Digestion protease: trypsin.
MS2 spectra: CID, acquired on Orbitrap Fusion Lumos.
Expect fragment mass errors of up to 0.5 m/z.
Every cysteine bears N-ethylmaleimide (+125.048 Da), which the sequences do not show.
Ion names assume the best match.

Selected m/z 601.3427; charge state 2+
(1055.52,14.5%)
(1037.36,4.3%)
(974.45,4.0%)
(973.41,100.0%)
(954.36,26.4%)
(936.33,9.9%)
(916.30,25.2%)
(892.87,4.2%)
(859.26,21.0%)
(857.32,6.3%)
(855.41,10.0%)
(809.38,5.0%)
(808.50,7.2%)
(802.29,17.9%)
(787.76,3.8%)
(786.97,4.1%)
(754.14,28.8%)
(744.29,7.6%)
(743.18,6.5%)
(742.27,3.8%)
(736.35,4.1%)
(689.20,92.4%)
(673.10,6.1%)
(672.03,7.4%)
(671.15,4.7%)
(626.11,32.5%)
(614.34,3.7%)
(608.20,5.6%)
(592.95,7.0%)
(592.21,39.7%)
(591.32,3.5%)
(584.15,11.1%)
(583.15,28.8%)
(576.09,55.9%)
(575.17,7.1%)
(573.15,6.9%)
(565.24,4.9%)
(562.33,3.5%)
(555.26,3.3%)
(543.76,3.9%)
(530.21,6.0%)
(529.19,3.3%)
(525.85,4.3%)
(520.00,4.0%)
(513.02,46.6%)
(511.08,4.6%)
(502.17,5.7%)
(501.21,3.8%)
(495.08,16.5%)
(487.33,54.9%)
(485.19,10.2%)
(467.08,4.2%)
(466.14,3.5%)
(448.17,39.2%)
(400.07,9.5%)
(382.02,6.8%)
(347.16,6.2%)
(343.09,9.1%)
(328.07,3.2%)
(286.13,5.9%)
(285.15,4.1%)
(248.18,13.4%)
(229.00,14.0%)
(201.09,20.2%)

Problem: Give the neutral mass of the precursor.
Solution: Using (m/z − 1.00728) × 2, the mass is 1200.671 Da.

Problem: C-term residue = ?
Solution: K = lysine.

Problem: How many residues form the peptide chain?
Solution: 12 amino acid residues.

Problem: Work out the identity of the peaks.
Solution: 201.09 a2, 229.00 b2, 248.18 y2, 286.13 b3, 343.09 b4, 347.16 y3, 382.02 b5-H2O, 400.07 b5, 448.17 y4, 485.19 a6, 487.33 y10++, 495.08 b6-H2O, 513.02 b6, 543.76 y11++, 576.09 y5, 592.21 prec-H2O++, 608.20 b7-H2O, 626.11 b7, 671.15 y6-H2O, 689.20 y6, 736.35 b8-H2O, 754.14 b8, 802.29 y7, 855.41 b9, 859.26 y8, 916.30 y9, 936.33 b10-H2O, 954.36 b10, 973.41 y10, 974.45 y10 M+1, 1037.36 b11-H2O, 1055.52 b11

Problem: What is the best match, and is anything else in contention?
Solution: DLGGGLLQTVTK
Confidence in the match: 99%
Next best: none found

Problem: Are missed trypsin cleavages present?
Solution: Missed sites: 0.

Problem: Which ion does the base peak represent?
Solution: Ion y10 is the peak at m/z 973.41: the last 10 residues (GGGLLQTVTK), charge 1+.

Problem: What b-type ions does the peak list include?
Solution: b2, b3, b4, b5, b6, b7, b8, b9, b10 and b11.

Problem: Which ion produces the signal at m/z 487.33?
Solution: The peak at m/z 487.33 is assigned to y10++, which represents the last 10 residues (GGGLLQTVTK), charge 2+.